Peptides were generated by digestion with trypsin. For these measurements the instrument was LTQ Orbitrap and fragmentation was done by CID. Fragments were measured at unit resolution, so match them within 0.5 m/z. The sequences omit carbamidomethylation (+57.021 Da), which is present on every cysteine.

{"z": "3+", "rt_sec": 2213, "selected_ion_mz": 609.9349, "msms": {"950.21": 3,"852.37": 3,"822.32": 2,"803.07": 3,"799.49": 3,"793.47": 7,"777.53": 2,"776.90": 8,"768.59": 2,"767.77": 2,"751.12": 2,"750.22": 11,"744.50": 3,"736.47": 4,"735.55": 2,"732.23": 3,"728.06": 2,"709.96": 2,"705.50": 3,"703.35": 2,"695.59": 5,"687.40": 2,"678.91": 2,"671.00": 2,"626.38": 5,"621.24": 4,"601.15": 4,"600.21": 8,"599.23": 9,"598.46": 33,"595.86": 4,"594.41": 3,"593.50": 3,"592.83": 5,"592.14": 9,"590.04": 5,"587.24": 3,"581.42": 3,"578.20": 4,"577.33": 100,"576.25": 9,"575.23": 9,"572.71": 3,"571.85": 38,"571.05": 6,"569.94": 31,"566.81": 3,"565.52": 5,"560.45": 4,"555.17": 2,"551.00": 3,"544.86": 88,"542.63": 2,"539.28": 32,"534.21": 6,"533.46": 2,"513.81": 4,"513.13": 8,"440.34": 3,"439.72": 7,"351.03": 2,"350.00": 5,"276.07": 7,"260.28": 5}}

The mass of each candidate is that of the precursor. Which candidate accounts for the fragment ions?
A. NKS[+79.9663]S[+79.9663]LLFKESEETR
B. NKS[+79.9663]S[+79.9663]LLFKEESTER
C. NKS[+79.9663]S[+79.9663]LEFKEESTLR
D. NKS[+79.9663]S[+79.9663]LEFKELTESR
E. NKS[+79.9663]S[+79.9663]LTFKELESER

The answer is A. Matches (b and y ions) = 15 for A, 12 for B, 5 for C, 5 for D and 8 for E.

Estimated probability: 99%
Fragment matches: y2 +TR = 276.07, y4 +EE = 534.21, y5 +S = 621.24, y6 +E = 750.22, y7++ +K = 439.72, y8++ +F = 513.13, y9++ +L = 569.94, y10++ +L = 626.38, y11++ +S[+79.9663] = 709.96, y12++ +S[+79.9663] = 793.47, y13+++ +K = 571.85, b7 = 950.21, b12++ = 776.90, y6-H2O = 732.23, b5-H3PO4 = 592.14, b7-H3PO4 = 852.37, b9-H3PO4++ = 555.17, y13-H3PO4+++ or b8++ = 539.28, precursor-H3PO4+++ = 577.33, y6 M+1 = 751.12